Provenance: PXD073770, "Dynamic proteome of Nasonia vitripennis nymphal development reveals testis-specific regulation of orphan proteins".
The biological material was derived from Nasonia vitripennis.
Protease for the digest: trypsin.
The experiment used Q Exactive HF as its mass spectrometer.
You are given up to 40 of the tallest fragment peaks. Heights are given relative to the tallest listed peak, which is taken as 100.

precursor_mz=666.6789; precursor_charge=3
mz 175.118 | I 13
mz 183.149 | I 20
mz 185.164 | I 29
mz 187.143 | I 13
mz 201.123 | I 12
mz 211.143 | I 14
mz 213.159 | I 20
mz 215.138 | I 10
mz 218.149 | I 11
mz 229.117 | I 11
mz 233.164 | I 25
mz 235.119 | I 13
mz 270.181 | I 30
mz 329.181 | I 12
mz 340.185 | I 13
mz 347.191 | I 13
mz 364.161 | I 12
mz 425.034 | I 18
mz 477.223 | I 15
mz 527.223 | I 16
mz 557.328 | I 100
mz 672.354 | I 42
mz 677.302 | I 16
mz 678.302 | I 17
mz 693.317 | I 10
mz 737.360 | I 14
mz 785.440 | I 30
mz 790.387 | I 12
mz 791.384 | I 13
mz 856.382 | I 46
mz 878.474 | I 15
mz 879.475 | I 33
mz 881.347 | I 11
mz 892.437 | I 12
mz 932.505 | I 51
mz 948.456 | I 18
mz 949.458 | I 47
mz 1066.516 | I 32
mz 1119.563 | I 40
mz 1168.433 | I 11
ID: LTDPHEYPIFLDPIEAK (0.99)
PTMs: none; Share of listed intensity explained: 59%; Bond coverage: 10 of 16; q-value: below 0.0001; From protein: Ubiquitin-like protease family profile domain-containing protein (100121679, A0A7M7IV45); Residues: 70-86; Protein's organism: Nasonia vitripennis; Measured neutral mass: 1997.015 Da
Fragment annotation:
mz 175.118 | I 13 | ann none
mz 183.149 | I 20 | ann internal PI-CO
mz 185.164 | I 29 | ann none
mz 187.143 | I 13 | ann a2
mz 201.123 | I 12 | ann y2-NH3
mz 211.143 | I 14 | ann internal PI
mz 213.159 | I 20 | ann none
mz 215.138 | I 10 | ann b2
mz 218.149 | I 11 | ann y2
mz 229.117 | I 11 | ann internal LD
mz 233.164 | I 25 | ann none
mz 235.119 | I 13 | ann internal PH
mz 270.181 | I 30 | ann none
mz 329.181 | I 12 | ann y3-H2O
mz 340.185 | I 13 | ann internal PIE
mz 347.191 | I 13 | ann y3
mz 364.161 | I 12 | ann internal PHE
mz 425.034 | I 18 | ann none
mz 477.223 | I 15 | ann b8 2+
mz 527.223 | I 16 | ann internal PHEY
mz 557.328 | I 100 | ann y5
mz 672.354 | I 42 | ann y6
mz 677.302 | I 16 | ann none
mz 678.302 | I 17 | ann none
mz 693.317 | I 10 | ann b6
mz 737.360 | I 14 | ann internal PHEYPI
mz 785.440 | I 30 | ann y7
mz 790.387 | I 12 | ann none
mz 791.384 | I 13 | ann none
mz 856.382 | I 46 | ann b7
mz 878.474 | I 15 | ann none
mz 879.475 | I 33 | ann none
mz 881.347 | I 11 | ann none
mz 892.437 | I 12 | ann y15 2+
mz 932.505 | I 51 | ann y8
mz 948.456 | I 18 | ann none
mz 949.458 | I 47 | ann none
mz 1066.516 | I 32 | ann b9
mz 1119.563 | I 40 | ann none
mz 1168.433 | I 11 | ann none
Looks chimeric with: VLGLGTLLDNC[+57.0215]R [z=2] - y1 175.118, b2 213.159, b3 270.181, y5 677.302, y6 790.387, y8 948.456